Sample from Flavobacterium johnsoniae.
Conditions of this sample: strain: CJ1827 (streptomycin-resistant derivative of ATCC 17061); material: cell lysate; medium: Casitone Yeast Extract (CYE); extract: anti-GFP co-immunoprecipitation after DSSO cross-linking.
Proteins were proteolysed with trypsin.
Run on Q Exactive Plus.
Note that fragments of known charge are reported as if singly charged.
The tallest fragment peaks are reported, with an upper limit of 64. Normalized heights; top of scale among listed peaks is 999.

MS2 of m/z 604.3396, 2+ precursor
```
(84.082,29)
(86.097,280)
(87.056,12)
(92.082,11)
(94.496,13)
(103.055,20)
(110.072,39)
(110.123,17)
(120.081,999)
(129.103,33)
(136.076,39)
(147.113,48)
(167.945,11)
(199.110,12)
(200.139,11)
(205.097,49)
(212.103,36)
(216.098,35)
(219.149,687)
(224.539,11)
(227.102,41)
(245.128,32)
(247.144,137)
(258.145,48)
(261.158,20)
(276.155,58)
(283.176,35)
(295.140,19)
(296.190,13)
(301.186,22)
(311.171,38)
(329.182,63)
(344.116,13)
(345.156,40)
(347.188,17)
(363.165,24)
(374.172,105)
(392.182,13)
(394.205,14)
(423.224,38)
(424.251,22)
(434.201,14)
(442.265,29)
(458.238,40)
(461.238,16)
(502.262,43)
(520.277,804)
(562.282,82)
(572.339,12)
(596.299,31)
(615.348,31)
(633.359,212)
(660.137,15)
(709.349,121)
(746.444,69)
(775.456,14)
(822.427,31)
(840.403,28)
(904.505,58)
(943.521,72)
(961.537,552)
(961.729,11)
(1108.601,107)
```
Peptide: VFGGTILPFEK
ID confidence: 99%
Modified residues: none; Calculated mass: 1206.6649 Da; Precursor mass error: -0.2 ppm; Cleavages seen: 10 of 10; Measured neutral mass: 1206.665 Da
Annotation:
  84.082 immonium K-NH3
  86.097 immonium L/I
  120.081 immonium F
  129.103 y1-H2O
  147.113 y1
  205.097 int(FG)
  216.098 int(GGT)
  219.149 a2
  245.128 int(PF)
  247.144 b2
  258.145 y2-H2O
  276.155 y2
  329.182 int(GGTI)
  363.165 int(FGGT)
  374.172 int(PFE)
  423.224 y3
  424.251 y7^2
  502.262 y4-H2O
  520.277 y4
  615.348 y5-H2O
  633.359 y5
  746.444 y6
  904.505 y8
  943.521 y9-H2O
  961.537 y9
  1108.601 y10